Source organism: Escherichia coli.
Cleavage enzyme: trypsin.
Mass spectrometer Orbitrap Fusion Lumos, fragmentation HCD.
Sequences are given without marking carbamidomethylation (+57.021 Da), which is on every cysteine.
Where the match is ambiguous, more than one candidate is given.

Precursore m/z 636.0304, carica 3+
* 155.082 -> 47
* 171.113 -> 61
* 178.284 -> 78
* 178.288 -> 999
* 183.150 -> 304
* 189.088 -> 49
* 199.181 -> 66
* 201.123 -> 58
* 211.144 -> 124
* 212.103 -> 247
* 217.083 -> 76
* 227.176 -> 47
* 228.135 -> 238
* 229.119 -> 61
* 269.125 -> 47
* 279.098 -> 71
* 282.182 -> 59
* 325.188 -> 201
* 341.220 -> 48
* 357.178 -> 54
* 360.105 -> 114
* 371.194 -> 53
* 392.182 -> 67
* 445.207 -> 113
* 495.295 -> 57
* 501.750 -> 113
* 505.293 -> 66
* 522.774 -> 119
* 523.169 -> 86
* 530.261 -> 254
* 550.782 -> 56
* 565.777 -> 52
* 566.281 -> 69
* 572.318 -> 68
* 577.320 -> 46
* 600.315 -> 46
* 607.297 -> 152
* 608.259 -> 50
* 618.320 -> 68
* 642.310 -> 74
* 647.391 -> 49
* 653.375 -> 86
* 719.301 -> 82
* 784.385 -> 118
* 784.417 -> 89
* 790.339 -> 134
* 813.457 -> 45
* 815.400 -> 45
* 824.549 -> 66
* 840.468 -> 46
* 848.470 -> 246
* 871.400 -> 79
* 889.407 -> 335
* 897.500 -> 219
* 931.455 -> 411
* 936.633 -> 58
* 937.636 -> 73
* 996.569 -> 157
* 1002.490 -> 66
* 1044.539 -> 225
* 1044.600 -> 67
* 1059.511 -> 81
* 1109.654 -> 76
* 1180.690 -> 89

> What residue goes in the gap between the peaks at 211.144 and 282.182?
That is a gap of 71.038, so it matches alanine (A) (residue mass 71.037).

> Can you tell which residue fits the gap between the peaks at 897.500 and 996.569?
The gap comes to 99.069. The residue that fits is valine (V), residue mass 99.068.

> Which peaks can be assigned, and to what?
m/z 183.15: a2
m/z 211.14: b2
m/z 282.18: b3
m/z 647.39: y11++
m/z 653.38: y5
m/z 784.42: y6
m/z 848.47: y15++
m/z 897.50: y7
m/z 996.57: y8
m/z 1109.65: y9
m/z 1180.69: y10

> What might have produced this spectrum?
PIAEAMLAIVLMDHLLR (confidence 0.99)

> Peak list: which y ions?
y5, y6, y7, y8, y9, y10, y11 and y15.